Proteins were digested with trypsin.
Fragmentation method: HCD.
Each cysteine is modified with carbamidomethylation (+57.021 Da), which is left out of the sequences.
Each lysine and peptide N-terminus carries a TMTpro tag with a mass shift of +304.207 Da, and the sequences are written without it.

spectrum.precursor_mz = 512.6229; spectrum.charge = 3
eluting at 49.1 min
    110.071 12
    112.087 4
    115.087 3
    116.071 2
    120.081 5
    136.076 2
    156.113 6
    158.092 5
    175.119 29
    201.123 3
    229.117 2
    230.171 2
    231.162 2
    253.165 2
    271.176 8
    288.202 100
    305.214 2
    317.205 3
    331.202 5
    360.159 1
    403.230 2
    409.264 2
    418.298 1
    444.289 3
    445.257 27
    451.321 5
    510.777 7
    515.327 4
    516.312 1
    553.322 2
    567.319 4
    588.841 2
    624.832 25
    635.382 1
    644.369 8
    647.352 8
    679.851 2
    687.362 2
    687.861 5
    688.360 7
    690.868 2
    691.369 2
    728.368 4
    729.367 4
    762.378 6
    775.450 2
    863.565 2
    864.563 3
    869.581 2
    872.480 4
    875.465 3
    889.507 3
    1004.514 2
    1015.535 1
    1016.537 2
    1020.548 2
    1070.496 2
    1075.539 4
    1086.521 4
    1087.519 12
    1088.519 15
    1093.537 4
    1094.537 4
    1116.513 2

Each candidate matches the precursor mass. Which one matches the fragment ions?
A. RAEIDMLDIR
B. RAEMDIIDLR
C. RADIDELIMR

Choose A, RAEIDMLDIR. Matches (b and y ions) = 17 for A, 13 for B and 4 for C.

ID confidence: very high
Identified fragments:
175.119	y1 +R
288.202	y2 +I
403.230	y3 +D
516.312	y4 +L
647.352	y5 +M
762.378	y6 +D
875.465	y7 +I
1004.514	y8 +E
1075.539	y9 +A
231.162	b1(2+) +R
331.202	b3(2+) +AE
889.507	b5 +ID
445.257	b5(2+)
1020.548	b6 +M
510.777	b6(2+)
567.319	b7(2+) +L
624.832	b8(2+) +D
158.092	y1-NH3
271.176	y2-NH3
515.327	b2-NH3
644.369	b3-NH3
872.480	b5-NH3
201.123	internal ID-CO
229.117	internal ID
360.159	internal IDM
112.087	immonium R-NH3
305.214	cleaved tag